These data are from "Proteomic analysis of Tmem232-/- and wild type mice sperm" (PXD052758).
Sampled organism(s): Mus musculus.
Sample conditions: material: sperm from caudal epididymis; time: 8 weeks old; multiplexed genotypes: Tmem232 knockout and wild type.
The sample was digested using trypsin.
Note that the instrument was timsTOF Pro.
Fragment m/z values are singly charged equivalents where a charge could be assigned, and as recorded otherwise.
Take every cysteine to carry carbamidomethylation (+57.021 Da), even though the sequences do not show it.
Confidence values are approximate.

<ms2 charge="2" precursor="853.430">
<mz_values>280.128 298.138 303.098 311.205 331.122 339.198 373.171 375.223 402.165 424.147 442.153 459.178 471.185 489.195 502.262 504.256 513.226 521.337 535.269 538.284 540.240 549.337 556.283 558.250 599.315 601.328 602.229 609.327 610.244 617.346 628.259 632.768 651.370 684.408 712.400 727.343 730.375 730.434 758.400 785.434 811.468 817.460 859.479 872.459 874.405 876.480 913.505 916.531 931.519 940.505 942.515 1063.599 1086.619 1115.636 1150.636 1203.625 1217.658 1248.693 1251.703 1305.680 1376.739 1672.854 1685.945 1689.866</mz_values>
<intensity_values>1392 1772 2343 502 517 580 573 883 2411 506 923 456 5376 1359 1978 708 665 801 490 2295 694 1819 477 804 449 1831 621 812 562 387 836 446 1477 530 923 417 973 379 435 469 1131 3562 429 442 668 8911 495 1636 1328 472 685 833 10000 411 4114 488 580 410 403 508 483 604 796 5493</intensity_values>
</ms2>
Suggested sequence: (ac)-MEVSMPLPQIYVEK, 99%
Modifications: acetylation on the N-terminus; Elemental formula: C77H124N16O23S2; Theoretical neutral mass: 1704.8467 Da; Bond coverage: 8 of 13; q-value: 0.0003; Source protein: Nucleoside diphosphate kinase homolog 5 (Nme5, Q99MH5); Protein positions: 1-14; Species: Mus musculus
Identified fragments: 1086.619: y(9); 876.480: y(7); 471.185: b(4)-18; 402.165: b(3); 303.098: b(2); 538.284: y(4); 502.262: internal-PQIY; 601.328: internal-PQIYV; 549.337: internal-PLPQI; 651.370: y(5); 489.195: b(4); 730.375: internal-PQIYVE; 712.400: internal-PLPQIY; 375.223: y(3); 609.327: y(10)^2; 602.229: b(5)-18; 1217.658: y(10); 339.198: internal-LPQ; 758.400: y(13)-17^2